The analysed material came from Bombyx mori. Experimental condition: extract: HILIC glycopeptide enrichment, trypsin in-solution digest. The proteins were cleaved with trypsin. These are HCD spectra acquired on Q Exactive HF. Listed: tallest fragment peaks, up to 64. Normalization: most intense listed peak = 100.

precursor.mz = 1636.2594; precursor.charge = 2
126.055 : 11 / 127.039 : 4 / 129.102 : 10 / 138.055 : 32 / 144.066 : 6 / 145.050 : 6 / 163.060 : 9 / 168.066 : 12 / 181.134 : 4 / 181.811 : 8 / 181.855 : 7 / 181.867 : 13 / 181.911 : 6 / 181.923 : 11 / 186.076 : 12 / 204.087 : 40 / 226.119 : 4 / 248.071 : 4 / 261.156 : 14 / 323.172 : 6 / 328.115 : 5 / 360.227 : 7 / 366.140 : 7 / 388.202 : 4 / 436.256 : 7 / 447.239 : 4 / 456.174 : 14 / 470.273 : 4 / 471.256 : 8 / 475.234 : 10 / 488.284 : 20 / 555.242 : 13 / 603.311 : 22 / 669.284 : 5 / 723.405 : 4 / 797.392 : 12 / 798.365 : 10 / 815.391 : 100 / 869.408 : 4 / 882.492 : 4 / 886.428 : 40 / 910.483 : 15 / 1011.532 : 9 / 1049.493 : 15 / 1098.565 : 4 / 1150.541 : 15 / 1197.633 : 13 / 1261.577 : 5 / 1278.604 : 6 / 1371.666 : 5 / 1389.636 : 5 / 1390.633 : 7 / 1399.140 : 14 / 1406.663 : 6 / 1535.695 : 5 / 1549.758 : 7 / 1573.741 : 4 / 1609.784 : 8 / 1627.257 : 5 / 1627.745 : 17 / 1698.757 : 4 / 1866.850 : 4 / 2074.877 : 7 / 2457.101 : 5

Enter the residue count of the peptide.
28 residues long.

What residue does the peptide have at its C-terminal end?
Lysine, i.e. K.

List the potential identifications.
* KVC[Carbamidomethyl]SPPQITSVSC[Carbamidomethyl]EYEQQTYAPDDQVNK | near certain, 99%

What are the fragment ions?
y1-H2O+ 129.10; internal-PQ 226.12; internal-C[Carbamidomethyl]S 248.07; y2+ 261.16; internal-PPQ 323.17; internal-PDD 328.12; y3+ 360.23; b3+ 388.20; internal-PPQI 436.26; a4+ 447.24; internal-PDDQ 456.17; y4-H2O+ 470.27; y4-NH3+ 471.26; b4+ 475.23; y4+ 488.28; internal-PDDQV 555.24; y5+ 603.31; internal-PDDQVN 669.28; b7+ 797.39; y7-NH3+ 798.37; y7+ 815.39; y8-NH3+ 869.41; a8+ 882.49; y8+ 886.43; b8+ 910.48; b9+ 1011.53; y9+ 1049.49; b10+ 1098.57; y10+ 1150.54; b11+ 1197.63; y11-NH3+ 1261.58; y11+ 1278.60; y12-NH3+ 1389.64; y24-NH3++ 1390.63; y24++ 1399.14; y12+ 1406.66; y13+ 1535.70; b14+ 1573.74; p-H2O++ 1627.26; p-NH3++ 1627.75; y14+ 1698.76; y17+ 2074.88; b21+ 2457.10

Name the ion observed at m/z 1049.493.
m/z 1049.493 is identified as y9+, representing the last 9 residues (YAPDDQVNK), charge 1+.